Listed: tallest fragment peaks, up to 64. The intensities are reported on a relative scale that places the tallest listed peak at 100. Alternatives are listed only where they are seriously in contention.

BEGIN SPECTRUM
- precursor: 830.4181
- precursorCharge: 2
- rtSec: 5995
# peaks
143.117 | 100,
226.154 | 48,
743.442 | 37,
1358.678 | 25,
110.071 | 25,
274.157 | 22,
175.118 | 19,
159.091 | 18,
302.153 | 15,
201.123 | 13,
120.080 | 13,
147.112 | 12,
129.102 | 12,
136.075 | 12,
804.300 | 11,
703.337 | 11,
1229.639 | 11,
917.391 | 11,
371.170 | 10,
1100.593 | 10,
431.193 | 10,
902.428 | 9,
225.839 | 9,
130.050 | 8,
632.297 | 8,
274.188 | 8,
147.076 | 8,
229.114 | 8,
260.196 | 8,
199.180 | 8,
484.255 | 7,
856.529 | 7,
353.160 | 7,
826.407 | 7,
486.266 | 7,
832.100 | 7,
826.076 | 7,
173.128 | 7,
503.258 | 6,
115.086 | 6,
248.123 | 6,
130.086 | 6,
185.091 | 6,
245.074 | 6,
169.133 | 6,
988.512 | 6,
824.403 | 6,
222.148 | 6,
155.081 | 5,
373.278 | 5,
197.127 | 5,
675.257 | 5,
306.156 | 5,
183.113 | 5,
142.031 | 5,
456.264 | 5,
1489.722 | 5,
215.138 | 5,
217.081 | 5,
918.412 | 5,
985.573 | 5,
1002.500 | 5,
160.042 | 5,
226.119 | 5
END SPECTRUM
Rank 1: (+57.02)-LMEEDELPSWIIK
Certainty: 80%
Other possibilities: other (20%)
Observed mass: 1658.822 Da
Assigned peaks:
* 147.112 = y1
* 260.196 = y2
* 373.278 = y3
* 743.442 = y6
* 856.529 = y7
* 985.573 = y8
* 1100.593 = y9
* 1229.639 = y10
* 1358.678 = y11
* 1489.722 = y12
* 302.153 = b2
* 431.193 = b3
* 675.257 = b5
* 804.300 = b6
* 917.391 = b7
* 129.102 = y1-H2O
* 130.086 = y1-NH3
* 143.117 = a1
* 274.157 = a2
* 185.091 = PS internal
* 217.081 = ED-CO internal
* 245.074 = ED internal
* 353.160 = PSW-H2O internal
* 371.170 = PSW internal
* 484.255 = LPSW internal
* 159.091 = immonium W

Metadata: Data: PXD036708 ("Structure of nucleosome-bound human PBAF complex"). Species: Homo sapiens. Digestion of the proteins employed trypsin. Instrument and fragmentation method: Q Exactive, HCD.